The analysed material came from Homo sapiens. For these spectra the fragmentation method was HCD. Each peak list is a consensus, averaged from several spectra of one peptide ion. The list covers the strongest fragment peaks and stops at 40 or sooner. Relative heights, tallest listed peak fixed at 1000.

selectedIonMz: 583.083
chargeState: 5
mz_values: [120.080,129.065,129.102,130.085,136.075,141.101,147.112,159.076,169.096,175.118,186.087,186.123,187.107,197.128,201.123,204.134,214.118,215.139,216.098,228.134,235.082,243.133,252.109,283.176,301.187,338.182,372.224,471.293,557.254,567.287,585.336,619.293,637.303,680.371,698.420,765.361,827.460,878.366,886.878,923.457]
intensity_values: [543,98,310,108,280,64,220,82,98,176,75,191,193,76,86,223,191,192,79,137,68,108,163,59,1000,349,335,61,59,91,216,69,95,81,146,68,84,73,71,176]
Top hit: NHKEEM[+15.9949]SQLTGQNSGDVNVEINVAPGK, 0.90
Elemental formula: C119H195N37O46S
Share of listed intensity explained: 69%
Residues whose order the peaks leave open: N1-H2, K3-L9, T10-D16, V17-V19
Assignments: [(129.102, "y1-H2O+"), (130.085, "y1-NH3+"), (141.101, "internal AP-CO"), (147.112, "y1+"), (159.076, "internal TG"), (169.096, "internal AP"), (186.087, "internal GQ"), (186.123, "y2-H2O+"), (187.107, "y2-NH3+"), (197.128, "internal LT-H2O"), (204.134, "y2+"), (214.118, "internal VN"), (215.139, "internal LT"), (216.098, "internal SQ"), (228.134, "internal IN"), (235.082, "b2-NH3+"), (243.133, "internal EI"), (252.109, "b2+"), (283.176, "y3-H2O+"), (301.187, "y3+"), (372.224, "y4+"), (471.293, "y5+"), (557.254, "b9++"), (585.336, "y6+"), (698.420, "y7+"), (827.460, "y8+"), (878.366, "b16-NH3++"), (886.878, "b16++")]